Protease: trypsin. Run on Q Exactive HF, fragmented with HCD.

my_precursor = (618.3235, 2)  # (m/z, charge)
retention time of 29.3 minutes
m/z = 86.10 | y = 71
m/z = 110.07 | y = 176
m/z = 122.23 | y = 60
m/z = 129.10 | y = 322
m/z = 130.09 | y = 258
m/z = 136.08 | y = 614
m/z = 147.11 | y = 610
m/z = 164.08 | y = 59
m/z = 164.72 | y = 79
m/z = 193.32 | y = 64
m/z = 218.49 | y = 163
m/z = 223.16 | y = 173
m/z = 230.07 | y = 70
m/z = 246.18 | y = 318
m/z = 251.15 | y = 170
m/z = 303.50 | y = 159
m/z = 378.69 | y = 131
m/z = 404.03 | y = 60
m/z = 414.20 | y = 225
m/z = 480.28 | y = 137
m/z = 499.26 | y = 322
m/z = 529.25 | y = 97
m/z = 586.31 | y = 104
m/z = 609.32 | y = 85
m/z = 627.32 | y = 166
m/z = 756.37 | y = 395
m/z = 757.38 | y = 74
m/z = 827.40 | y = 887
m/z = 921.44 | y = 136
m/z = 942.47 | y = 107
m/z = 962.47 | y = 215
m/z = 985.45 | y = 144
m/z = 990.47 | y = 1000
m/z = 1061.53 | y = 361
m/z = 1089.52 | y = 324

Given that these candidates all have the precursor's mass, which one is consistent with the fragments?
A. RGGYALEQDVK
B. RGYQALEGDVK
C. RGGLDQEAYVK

C.

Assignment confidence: 99%
Fragment assignments: {"b9": 990.47, "b8": 827.40, "imm(Y)": 136.08, "y1": 147.11, "b7": 756.37, "y10-H2O": 1061.53, "b10": 1089.52, "y1-H2O": 129.10, "b5": 499.26, "y2": 246.18, "y1-NH3": 130.09, "b8²⁺": 414.20, "a9": 962.47, "b6": 627.32, "y4": 480.28, "b7²⁺": 378.69, "imm(L/I)": 86.10}